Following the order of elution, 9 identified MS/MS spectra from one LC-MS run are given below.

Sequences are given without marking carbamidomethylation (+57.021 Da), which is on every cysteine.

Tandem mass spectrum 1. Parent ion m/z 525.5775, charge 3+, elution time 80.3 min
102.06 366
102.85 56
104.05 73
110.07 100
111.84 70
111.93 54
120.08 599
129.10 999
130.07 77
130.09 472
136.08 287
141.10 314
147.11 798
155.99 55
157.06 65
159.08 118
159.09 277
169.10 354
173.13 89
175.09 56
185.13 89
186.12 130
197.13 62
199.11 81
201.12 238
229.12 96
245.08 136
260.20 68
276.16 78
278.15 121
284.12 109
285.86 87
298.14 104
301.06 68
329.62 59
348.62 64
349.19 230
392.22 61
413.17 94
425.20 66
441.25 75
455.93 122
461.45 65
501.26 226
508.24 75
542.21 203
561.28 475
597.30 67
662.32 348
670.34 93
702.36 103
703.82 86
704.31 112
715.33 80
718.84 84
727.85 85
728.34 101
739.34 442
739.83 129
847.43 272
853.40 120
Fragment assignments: y1 +K at 147.11, y2 +M at 278.15, y3 +A at 349.19, y5 +PD at 561.28, y6 +T at 662.32, y8 +GK at 847.43, y12²⁺ at 703.82, y13²⁺ +A at 739.34, b2 +PA at 169.10, b3 +E at 298.14, b4 +D at 413.17, b5 +E at 542.21, y1-H2O at 129.10, y1-NH3 at 130.09, a2 at 141.10, internal-GK at 186.12, internal-TP at 199.11, internal-ED at 245.08, internal-PDA at 284.12, immonium E at 102.06, immonium M at 104.05, immonium W at 159.09
Suggested sequence: PAEDEWGKTPDAMK [near certain, 99%]

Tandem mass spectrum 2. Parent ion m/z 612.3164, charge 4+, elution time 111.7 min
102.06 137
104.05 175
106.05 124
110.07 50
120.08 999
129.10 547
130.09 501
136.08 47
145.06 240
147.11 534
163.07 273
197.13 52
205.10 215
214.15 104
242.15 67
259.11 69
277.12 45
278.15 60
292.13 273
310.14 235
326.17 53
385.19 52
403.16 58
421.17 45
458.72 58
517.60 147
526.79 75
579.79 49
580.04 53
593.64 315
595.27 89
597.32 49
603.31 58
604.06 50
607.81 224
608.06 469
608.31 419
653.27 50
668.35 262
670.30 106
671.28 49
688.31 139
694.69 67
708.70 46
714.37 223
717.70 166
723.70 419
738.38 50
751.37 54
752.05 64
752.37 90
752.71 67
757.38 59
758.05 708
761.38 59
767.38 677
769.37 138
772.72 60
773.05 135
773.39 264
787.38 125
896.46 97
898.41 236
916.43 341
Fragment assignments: y1 +K at 147.11, y2 +M at 278.15, y14³⁺ at 517.60, y16³⁺ +LD at 593.64, b5 at 668.35, b7 +LD at 896.46, b8²⁺ +R at 526.79, b18³⁺ at 694.69, b19³⁺ +S at 723.70, b20³⁺ +M at 767.38, y1-H2O at 129.10, y1-NH3 at 130.09, parent-H2O⁴⁺ at 607.81, parent-NH3⁴⁺ at 608.06, internal-GS at 145.06, immonium M at 104.05, immonium H at 110.07, immonium F at 120.08, parent-NH3⁴⁺ iso1 at 608.31
Suggested sequence: IPRWDLDRFHGTSSRIGSSMK [very likely, 90%]

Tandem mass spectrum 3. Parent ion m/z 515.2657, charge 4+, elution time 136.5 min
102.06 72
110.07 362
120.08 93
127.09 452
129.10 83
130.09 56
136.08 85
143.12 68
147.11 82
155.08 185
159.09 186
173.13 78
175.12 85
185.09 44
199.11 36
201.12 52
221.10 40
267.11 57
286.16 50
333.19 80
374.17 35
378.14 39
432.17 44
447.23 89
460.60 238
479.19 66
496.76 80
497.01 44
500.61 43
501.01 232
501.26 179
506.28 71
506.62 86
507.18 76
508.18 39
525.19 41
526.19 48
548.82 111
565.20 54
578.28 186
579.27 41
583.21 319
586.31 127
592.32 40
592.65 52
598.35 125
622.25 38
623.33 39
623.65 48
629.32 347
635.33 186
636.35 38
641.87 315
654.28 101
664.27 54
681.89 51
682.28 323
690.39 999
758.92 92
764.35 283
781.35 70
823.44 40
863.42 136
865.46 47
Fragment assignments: y1 +R at 175.12, y8²⁺ at 548.82, y9²⁺ +V at 598.35, y10²⁺ +S at 641.87, y11²⁺ +P at 690.39, y11³⁺ at 460.60, y12²⁺ +H at 758.92, y12³⁺ at 506.28, y13²⁺ +E at 823.44, y14³⁺ +E at 592.32, y15³⁺ +E at 635.33, y16⁴⁺ +P at 501.01, b2 +GP at 155.08, a2 at 127.09, internal-VT-CO at 173.13, internal-PS at 185.09, internal-VT at 201.12, internal-EH at 267.11, internal-EEEH at 525.19, internal-PEEEH at 622.25, immonium E at 102.06, immonium H at 110.07, immonium F at 120.08, immonium Y at 136.08, y16⁴⁺ iso1 at 501.26, y12³⁺ iso1 at 506.62, y14³⁺ iso1 at 592.65
Suggested sequence: GPEEEHPSVTLFRQYLR [near certain, 99%]

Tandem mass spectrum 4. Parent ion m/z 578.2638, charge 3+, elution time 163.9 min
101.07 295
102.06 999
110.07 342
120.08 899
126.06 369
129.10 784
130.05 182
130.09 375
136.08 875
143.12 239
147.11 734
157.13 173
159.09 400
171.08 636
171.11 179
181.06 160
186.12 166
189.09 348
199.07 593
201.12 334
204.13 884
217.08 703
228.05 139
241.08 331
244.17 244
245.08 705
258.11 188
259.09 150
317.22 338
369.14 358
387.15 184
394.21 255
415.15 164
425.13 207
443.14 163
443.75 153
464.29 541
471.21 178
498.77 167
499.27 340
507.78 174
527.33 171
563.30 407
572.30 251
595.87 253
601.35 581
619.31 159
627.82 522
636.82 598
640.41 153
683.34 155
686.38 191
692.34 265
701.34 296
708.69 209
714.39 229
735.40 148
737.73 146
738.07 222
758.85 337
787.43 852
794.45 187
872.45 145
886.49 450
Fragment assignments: y1 +K at 147.11, y2 +G at 204.13, y3 +L at 317.22, y4 +F at 464.29, y5 +H at 601.35, y6 +W at 787.43, y6²⁺ at 394.21, y7 +V at 886.49, y7²⁺ at 443.75, y8²⁺ +Q at 507.78, y9²⁺ +E at 572.30, y10²⁺ +E at 636.82, y11²⁺ +E at 701.34, y12²⁺ +N(deam) at 758.85, b2 +ES at 217.08, y1-H2O at 129.10, y1-NH3 at 130.09, y2-H2O at 186.12, y8-NH3²⁺ at 499.27, y9-H2O²⁺ at 563.30, y10-H2O²⁺ at 627.82, y11-H2O²⁺ at 692.34, b2-H2O at 199.07, b4-H2O at 443.14, a1 at 102.06, a2 at 189.09, internal-LG-CO at 143.12, internal-LG at 171.11, internal-EE-H2O at 241.08, internal-N(deam)E at 245.08, internal-EQ at 258.11, internal-EE at 259.09, internal-EEQ-H2O at 369.14, internal-EEQ at 387.15, internal-WHF at 471.21, immonium Q at 101.07, immonium H at 110.07, immonium F at 120.08, immonium W at 159.09
Suggested sequence: ESN(deam)EEEQVWHFLGK [near certain, 99%]

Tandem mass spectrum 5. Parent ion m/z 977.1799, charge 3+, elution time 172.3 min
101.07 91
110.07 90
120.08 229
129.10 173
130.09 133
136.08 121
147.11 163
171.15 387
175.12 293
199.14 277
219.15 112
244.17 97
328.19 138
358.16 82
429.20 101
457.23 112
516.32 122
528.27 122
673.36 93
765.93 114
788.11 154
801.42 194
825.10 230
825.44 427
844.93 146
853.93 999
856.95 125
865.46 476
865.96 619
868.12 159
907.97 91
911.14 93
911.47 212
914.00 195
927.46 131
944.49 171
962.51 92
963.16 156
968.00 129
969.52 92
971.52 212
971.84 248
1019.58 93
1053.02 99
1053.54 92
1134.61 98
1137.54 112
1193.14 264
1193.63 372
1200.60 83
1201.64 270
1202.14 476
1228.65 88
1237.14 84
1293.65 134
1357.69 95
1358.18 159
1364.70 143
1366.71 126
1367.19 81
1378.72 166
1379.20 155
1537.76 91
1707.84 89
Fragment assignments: y1 +R at 175.12, y16²⁺ at 865.46, y22²⁺ at 1201.64, y23²⁺ +A at 1237.14, y24³⁺ +E at 868.12, y25³⁺ +E at 911.14, b2 +VV at 199.14, b3 +E at 328.19, b4 +E at 457.23, b5 +A at 528.27, b8 +PSI at 825.44, b11 +FLD at 1200.60, y16-NH3²⁺ at 856.95, y22-NH3²⁺ at 1193.14, y23-NH3²⁺ at 1228.65, y25-NH3²⁺ at 1357.69, a2 at 171.15, parent-NH3³⁺ at 971.52, internal-VEE at 358.16, internal-VEEA at 429.20, internal-PSIFLD at 673.36, immonium Q at 101.07, immonium F at 120.08, y16²⁺ iso1 at 865.96, y25³⁺ iso1 at 911.47, y22²⁺ iso1 at 1202.14
Suggested sequence: VVEEAPSIFLDAETRRAMGEQAVALAR [very likely, 90%]

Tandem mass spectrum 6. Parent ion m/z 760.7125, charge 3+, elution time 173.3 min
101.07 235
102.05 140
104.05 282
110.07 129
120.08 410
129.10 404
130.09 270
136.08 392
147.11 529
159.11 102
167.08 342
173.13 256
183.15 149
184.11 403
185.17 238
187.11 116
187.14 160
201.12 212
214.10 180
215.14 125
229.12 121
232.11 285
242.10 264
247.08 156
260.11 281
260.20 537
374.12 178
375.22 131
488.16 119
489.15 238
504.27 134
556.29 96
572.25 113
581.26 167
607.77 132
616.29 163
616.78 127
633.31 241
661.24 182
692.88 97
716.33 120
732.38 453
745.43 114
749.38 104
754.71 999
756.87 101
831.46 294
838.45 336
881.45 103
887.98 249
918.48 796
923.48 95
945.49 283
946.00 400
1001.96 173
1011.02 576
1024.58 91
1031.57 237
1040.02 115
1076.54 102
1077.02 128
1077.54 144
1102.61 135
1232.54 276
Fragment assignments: y1 +K at 147.11, y2 +L at 260.20, y3 +D at 375.22, y4 +E at 504.27, y5 +E at 633.31, y6 +V at 732.38, y8 +SV at 918.48, y9 +I at 1031.57, y10 +A at 1102.61, y15²⁺ at 838.45, y16²⁺ +V at 887.98, y17²⁺ +D at 945.49, y18²⁺ +M at 1011.02, y19²⁺ +M at 1076.54, b2 +QM at 260.11, y1-H2O at 129.10, y1-NH3 at 130.09, y5-NH3 at 616.29, b2-H2O at 242.10, b3-NH3 at 374.12, b4-H2O at 488.16, b4-NH3 at 489.15, b10-NH3²⁺ at 581.26, b11-NH3 at 1232.54, b11-NH3²⁺ at 616.78, b18-H2O²⁺ at 1001.96, a1 at 101.07, a2 at 232.11, parent-H2O³⁺ at 754.71, internal-VS-CO at 159.11, internal-IS-CO at 173.13, internal-VS at 187.11, internal-IS at 201.12, internal-VE at 229.12, internal-MD at 247.08, immonium E at 102.05, immonium M at 104.05, y17²⁺ iso1 at 946.00
Suggested sequence: QMMDVSRTQTAISVVEEDLK [near certain, 99%]

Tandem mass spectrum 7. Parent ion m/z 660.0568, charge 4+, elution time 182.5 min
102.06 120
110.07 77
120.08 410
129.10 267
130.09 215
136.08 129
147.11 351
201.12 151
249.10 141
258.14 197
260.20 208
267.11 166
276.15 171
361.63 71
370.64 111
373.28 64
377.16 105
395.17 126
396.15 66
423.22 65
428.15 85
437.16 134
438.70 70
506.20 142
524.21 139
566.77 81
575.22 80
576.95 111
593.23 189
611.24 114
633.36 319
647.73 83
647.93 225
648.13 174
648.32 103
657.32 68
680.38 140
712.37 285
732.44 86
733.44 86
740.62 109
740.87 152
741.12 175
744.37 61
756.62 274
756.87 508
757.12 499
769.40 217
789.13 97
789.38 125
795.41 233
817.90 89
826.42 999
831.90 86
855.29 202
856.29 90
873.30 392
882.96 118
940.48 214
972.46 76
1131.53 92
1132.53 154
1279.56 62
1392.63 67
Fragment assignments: y1 +K at 147.11, y2 +I at 260.20, y3 +L at 373.28, y5 +CF at 680.38, y6 +D at 795.41, y11²⁺ at 712.37, y12²⁺ +N at 769.40, y13²⁺ +N at 826.42, y14²⁺ +I at 882.96, y15²⁺ +D at 940.48, b2 +EH at 267.11, b3 +Q at 395.17, b4 +E at 524.21, b5 +S at 611.24, b7 +M(ox)D at 873.30, b7²⁺ at 437.16, y1-H2O at 129.10, y1-NH3 at 130.09, y13-NH3²⁺ at 817.90, b2-H2O at 249.10, b3-H2O at 377.16, b4-H2O at 506.20, b5-H2O at 593.23, b6-H2O²⁺ at 370.64, b7-H2O at 855.29, b7-NH3 at 856.29, b7-H2O²⁺ at 428.15, a1 at 102.06, internal-PRDFID at 744.37, immonium H at 110.07, immonium F at 120.08
Suggested sequence: EHQESM(ox)DINNPRDFIDCFLIK [near certain, 99%]

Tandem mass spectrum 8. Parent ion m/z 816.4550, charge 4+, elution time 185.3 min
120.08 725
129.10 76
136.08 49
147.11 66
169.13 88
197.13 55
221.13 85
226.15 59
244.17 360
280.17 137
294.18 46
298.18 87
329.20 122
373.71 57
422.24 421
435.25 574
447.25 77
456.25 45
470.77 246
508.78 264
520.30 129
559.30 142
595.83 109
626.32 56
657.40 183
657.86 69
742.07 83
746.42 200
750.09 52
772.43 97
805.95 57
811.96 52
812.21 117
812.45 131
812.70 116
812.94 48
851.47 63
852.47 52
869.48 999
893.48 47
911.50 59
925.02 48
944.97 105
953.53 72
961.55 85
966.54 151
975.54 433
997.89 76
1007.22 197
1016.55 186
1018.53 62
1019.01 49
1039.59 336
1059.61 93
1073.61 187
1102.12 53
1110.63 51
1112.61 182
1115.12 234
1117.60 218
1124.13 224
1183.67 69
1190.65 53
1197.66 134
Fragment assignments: y1 +K at 147.11, y2 +P at 244.17, y6 at 657.40, y6²⁺ at 329.20, y7 +D at 772.43, y8 +P at 869.48, y8²⁺ at 435.25, y9 +F at 1016.55, y9²⁺ at 508.78, y10 +T at 1117.60, y10²⁺ at 559.30, y21²⁺ at 1112.61, y21³⁺ at 742.07, b6 at 746.42, b6²⁺ at 373.71, b7²⁺ +P at 422.24, b8²⁺ +P at 470.77, b9 +V at 1039.59, b9²⁺ at 520.30, b17²⁺ at 925.02, b18²⁺ +T at 975.54, b20²⁺ +PV at 1073.61, b21²⁺ +T at 1124.13, b22²⁺ +F at 1197.66, b28³⁺ at 1007.22, y1-H2O at 129.10, y2-H2O at 226.15, y8-H2O at 851.47, b18-H2O²⁺ at 966.54, b21-H2O²⁺ at 1115.12, internal-PV-CO at 169.13, internal-PV at 197.13, internal-TPV-H2O at 280.17, internal-PPV at 294.18, internal-TPV at 298.18, internal-PDGRSL at 626.32, immonium F at 120.08, immonium Y at 136.08
Suggested sequence: EALRLYPPVPGIGRELSTPVTFPDGRSLPK [very likely, 90%]

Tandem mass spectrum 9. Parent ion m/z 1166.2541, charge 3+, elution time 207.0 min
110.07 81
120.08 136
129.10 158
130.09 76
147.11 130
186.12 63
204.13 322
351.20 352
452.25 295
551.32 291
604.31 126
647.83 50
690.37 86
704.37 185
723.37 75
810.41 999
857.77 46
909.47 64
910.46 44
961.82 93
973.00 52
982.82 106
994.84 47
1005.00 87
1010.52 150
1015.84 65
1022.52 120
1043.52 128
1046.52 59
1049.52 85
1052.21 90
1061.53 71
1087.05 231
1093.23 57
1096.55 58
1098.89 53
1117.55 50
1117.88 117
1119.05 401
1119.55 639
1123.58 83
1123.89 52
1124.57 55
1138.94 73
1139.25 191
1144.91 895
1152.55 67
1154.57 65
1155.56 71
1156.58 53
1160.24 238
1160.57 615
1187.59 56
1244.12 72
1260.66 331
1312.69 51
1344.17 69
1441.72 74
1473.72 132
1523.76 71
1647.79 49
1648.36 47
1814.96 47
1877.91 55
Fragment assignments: y1 +K at 147.11, y2 +G at 204.13, y3 +F at 351.20, y4 +T at 452.25, y5 +V at 551.32, y7 +GD at 723.37, y9 +VS at 909.47, y10 +T at 1010.52, y12 +HL at 1260.66, b9²⁺ at 604.31, b10²⁺ +S at 647.83, b11²⁺ +I at 704.37, b16²⁺ at 1005.00, b17²⁺ +L at 1061.53, b18²⁺ +D at 1119.05, b19²⁺ +H at 1187.59, b20²⁺ +L at 1244.12, b22²⁺ +TV at 1344.17, b25²⁺ +SGD at 1473.72, y1-H2O at 129.10, y1-NH3 at 130.09, y2-H2O at 186.12, parent-CH4SO³⁺ at 1144.91, parent-H2O³⁺ at 1160.24, parent-NH3³⁺ at 1160.57, immonium H at 110.07, immonium F at 120.08, b18²⁺ iso1 at 1119.55
Suggested sequence: VQDYLRRFESIPDM(ox)LELDHLTVSGDVTFGK [near certain, 99%]

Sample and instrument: Biological source: Homo sapiens. Sample details: method: Q Exactive, LC-MS/MS. The digest was prepared with trypsin. Fragmentation | HCD.